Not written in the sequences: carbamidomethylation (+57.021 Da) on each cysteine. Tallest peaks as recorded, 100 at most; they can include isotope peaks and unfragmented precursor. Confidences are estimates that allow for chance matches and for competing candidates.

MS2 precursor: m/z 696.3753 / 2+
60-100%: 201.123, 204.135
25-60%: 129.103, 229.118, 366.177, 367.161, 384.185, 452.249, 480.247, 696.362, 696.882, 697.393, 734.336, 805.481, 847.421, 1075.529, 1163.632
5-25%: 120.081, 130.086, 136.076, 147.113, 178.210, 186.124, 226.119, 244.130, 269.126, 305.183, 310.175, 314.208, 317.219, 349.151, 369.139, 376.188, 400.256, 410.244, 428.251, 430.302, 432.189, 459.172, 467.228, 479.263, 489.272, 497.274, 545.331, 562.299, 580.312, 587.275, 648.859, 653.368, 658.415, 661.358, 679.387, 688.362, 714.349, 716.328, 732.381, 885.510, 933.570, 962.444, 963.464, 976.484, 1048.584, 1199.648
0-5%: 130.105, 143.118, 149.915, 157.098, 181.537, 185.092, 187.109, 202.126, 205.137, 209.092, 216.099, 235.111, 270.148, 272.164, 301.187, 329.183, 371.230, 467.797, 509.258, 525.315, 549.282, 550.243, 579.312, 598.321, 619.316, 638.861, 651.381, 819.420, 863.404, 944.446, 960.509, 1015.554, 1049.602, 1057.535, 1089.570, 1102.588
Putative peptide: DLDDKFIDLIGK
ID confidence: confident, 99%
Modified residues: none
Calculated mass: 1390.7344 Da
Matched intensity: 48%
Bonds covered: 10 of 11
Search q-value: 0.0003
Precursor neutral mass: 1390.736 Da
Assigned peaks:
120.081,F immonium
129.103,y1-18
130.086,y1-17
130.105,y1-18 M+1
147.113,y1
186.124,y2-18
187.109,y2-17
201.123,a2
202.126,a2 M+1
204.135,y2
205.137,y2 M+1
229.118,b2
244.130,DK internal
317.219,y3
376.188,FID internal
430.302,y4
459.172,b4
489.272,FIDL internal
545.331,y5
638.861,y11^2+
658.415,y6
716.328,b6-18
734.336,b6
805.481,y7
819.420,a7
847.421,b7
933.570,y8
944.446,b8-18
962.444,b8
1075.529,b9
1163.632,y10

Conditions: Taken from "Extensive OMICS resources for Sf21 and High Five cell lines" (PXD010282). Species in the dataset: Spodoptera frugiperda and Trichoplusia ni. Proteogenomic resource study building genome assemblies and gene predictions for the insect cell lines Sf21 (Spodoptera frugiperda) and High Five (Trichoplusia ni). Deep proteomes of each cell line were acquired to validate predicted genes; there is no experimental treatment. Cleavage enzyme: trypsin. These are deconvoluted peaks, so an ion of higher charge, the precursor included, can appear at its 1+ m/z.